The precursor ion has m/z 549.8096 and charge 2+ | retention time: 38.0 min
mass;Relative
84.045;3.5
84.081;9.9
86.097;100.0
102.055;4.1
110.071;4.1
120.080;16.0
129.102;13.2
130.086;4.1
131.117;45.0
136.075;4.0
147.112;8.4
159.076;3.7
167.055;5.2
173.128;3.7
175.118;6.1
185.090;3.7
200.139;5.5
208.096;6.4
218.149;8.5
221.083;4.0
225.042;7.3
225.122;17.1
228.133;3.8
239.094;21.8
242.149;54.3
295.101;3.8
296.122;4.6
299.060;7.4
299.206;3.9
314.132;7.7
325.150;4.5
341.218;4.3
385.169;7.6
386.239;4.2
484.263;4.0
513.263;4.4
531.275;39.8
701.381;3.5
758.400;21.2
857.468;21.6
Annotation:
ion	m/z
y1 +K	147.112
y2 +A	218.149
y5 +PSE	531.275
y7 +GL	701.381
y8 +G	758.400
y9 +V	857.468
b2 +LQ	242.149
b3 +V	341.218
y1-H2O	129.102
y1-NH3	130.086
y2-H2O	200.139
y5-H2O	513.263
y10-H2O++	484.263
b2-NH3	225.122
int. PS	185.090
int. QV	228.133
int. PSE-H2O	296.122
int. PSE	314.132
int. PSEA	385.169
imm E-H2O	84.045
imm K-NH3	84.081
imm L/I	86.097
imm E	102.055
Possible sequences:
1. LQVGGLPSEAK - 0.99
Chemical formula: C48H83N13O16 | Intensity explained: 70% | Bonds covered: 6 of 10 | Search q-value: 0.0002 | Source protein: ATP synthase epsilon chain (atpC, A0A0K2G708) | Taxon: Nitrospira moscoviensis | Neutral mass: 1097.605 Da

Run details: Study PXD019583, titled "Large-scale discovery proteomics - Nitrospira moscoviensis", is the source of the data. The specimen is from Nitrospira moscoviensis. Recorded for this sample: run type: fraction series; strain: M-1; genome: NZ_CP011801.1; material: cells; medium: NOB mineral salts medium with nitrite; setting: membrane bioreactor, steady state; extract: soluble protein fraction, high pH reversed-phase fractionated; fraction: high pH fraction 3. Proteins were cut into peptides with trypsin. Instrument for these spectra: Q Exactive.